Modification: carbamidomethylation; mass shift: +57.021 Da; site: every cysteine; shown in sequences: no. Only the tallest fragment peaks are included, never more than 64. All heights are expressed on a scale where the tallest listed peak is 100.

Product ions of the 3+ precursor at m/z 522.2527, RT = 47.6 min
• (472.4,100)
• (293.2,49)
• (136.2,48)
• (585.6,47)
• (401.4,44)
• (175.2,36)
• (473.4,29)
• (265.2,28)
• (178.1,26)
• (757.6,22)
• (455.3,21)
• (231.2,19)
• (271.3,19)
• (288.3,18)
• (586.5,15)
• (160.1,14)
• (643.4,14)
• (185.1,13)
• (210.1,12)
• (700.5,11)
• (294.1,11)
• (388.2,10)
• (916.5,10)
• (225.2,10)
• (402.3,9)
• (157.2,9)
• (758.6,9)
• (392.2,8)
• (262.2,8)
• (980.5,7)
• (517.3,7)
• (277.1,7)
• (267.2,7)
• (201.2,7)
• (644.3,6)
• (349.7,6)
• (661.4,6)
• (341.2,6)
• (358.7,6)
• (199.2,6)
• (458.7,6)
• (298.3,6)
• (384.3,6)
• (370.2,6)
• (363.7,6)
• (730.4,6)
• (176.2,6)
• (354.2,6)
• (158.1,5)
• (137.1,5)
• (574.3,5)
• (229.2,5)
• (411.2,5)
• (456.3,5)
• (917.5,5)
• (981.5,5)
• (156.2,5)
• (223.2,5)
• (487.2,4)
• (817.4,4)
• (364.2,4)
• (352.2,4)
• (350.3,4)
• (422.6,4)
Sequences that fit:
1) YSHEGSM(+15.99)GDIALLR: near certain, 99%
PTMs: oxidation on M7
Elemental formula: C66H105N19O23S
Theoretical neutral mass: 1563.7351 Da
Precursor mass error: +0.7 ppm
Bond coverage: 11 of 13
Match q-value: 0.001
Order taken from the database: Y1-H3
Peaks accounted for: 175.2 is y1, 288.3 is y2, 401.4 is y3, 201.2 is y3^2+, 472.4 is y4, 585.6 is y5, 293.2 is y5^2+, 700.5 is y6, 757.6 is y7, 388.2 is b3, 517.3 is b4, 574.3 is b5, 661.4 is b6, 980.5 is b9, 157.2 is y1-H2O, 271.3 is y2-NH3, 384.3 is y3-NH3, 370.2 is b3-H2O, 643.4 is b6-H2O, 223.2 is a2, 136.2 is immonium Y, 402.3 is y3 isotope, 473.4 is y4 isotope, 586.5 is y5 isotope, 644.3 is b6-H2O isotope, 758.6 is y7 isotope, 981.5 is b9 isotope

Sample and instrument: The protein sample was treated with trypsin for digestion. Fragmentation mode: HCD. Low-resolution MS/MS; allow 0.5 m/z on fragment masses.